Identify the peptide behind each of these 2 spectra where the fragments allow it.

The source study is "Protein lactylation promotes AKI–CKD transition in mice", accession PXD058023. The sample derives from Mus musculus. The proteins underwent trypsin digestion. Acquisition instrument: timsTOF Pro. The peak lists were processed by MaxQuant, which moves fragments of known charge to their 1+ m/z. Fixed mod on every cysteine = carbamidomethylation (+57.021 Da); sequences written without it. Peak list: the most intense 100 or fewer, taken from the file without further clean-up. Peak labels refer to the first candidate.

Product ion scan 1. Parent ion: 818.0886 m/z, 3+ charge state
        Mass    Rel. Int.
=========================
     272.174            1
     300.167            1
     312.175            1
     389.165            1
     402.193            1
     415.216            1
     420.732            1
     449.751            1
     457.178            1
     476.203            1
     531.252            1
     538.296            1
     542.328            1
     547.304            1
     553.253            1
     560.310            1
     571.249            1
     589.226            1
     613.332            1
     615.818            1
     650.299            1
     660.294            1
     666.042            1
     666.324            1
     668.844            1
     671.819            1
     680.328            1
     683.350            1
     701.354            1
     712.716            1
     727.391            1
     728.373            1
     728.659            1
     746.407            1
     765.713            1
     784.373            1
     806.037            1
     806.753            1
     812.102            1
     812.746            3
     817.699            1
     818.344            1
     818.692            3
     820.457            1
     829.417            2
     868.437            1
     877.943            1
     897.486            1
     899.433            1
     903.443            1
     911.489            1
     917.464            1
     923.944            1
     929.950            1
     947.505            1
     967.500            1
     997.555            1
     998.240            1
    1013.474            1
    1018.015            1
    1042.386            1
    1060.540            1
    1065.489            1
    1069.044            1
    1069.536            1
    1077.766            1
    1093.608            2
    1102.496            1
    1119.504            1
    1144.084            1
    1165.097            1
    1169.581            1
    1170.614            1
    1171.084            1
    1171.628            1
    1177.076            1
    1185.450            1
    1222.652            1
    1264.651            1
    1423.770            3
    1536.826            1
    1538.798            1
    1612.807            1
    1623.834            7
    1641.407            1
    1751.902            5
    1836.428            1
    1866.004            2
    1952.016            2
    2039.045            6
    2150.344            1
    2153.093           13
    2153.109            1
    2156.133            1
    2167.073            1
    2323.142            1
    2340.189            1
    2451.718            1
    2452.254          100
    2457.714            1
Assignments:
272.174,a2+
300.167,b2+
312.175,y2+
420.732,y7++
538.296,y10-H2O++
547.304,y10++
571.249,b5-NH3+
671.819,b11-NH3++
680.328,b11++
683.350,b6-H2O+
701.354,b6+
727.391,y6+
829.417,b7+
897.486,y8+
899.433,b8-NH3+
967.500,y17-H2O++
1013.474,b9-NH3+
1093.608,y10+
1222.652,y11+
1536.826,y13+
1612.807,b14+
1623.834,y14+
1751.902,y15+
1952.016,y17+
2039.045,y18+
2153.093,y19+
2452.254,precursor+
Best hit: IWNSSLQSNK[Lactyl]EPVGILTSNHR
P(correct): 35%
Also possible: anything else, 65%

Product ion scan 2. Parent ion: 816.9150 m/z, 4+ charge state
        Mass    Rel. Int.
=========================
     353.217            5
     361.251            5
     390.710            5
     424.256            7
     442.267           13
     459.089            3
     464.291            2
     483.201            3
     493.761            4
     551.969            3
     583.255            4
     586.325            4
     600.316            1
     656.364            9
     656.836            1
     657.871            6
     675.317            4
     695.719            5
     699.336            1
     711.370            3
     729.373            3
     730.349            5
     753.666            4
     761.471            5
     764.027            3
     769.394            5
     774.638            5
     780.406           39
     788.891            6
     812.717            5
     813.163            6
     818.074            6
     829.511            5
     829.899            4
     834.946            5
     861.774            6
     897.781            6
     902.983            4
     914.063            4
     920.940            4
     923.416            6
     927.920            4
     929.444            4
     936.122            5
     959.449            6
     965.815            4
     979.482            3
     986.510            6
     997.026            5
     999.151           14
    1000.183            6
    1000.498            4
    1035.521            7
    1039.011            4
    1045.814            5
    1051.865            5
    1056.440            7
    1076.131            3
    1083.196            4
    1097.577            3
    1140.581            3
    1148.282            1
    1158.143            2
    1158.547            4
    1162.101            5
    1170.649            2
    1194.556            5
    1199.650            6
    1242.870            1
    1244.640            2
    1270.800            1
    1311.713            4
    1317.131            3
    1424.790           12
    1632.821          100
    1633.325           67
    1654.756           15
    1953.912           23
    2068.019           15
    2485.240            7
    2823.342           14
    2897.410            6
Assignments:
353.217,b4-H2O+
390.710,y7++
424.256,b5-H2O+
442.267,b5+
656.364,b12++
780.406,y7+
920.940,y16++
999.151,y26+++
1097.577,b20++
1140.581,y20++
1311.713,b12+
1424.790,b13+
1632.821,precursor++
1633.325,precursor++ M+1
1654.756,y15+
1953.912,y17+
2485.240,b22+
2823.342,y24+
Best hit: LGVTADDVK[hydroxyisobutyryl]NVIIWGNHSSTQYPDVNHAK
P(correct): 30%
Also possible: anything else, 70%